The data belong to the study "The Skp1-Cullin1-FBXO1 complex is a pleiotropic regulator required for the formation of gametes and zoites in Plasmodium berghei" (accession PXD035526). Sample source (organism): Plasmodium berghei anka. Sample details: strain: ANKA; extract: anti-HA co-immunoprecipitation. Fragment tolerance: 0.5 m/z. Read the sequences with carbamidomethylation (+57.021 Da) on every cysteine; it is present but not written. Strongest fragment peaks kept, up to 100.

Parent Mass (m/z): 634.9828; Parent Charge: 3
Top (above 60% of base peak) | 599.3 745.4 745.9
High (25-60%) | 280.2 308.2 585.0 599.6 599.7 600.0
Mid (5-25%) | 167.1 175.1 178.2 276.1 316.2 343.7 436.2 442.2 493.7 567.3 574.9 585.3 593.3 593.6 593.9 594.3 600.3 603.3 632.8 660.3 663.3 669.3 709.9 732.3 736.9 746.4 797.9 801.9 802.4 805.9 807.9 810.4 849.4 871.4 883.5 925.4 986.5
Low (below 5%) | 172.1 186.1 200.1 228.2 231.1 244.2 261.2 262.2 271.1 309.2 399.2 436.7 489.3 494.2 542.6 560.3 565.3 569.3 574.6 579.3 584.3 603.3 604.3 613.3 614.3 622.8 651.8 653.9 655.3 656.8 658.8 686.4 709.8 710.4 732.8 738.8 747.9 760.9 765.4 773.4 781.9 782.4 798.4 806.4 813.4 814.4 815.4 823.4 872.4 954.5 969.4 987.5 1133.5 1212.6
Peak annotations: y6 at 745.4 | y7 at 802.4 | y8 at 969.4 | y11^2 at 655.3 | b5 at 593.3 | b10^2 at 579.3 | y8-H3PO4 at 871.4 | y8-H3PO4^2 at 436.2 | b12-H3PO4^2 at 658.8 | y8-H3PO4 isotope at 872.4
Match: NNNHIVIQS(+79.97)GEKLN(+0.98)LK with an M+1 precursor
Confidence: 0.25
Next best: NN(+0.98)NHIVIQS(+79.97)GEKLN(+0.98)LK (prob. 0.20); NNN(+0.98)HIVIQS(+79.97)GEKLN(+0.98)LK (prob. 0.15); NNNHIVIQ(+0.98)S(+79.97)GEKLN(+0.98)LK (prob. 0.15); none of these (prob. 0.25)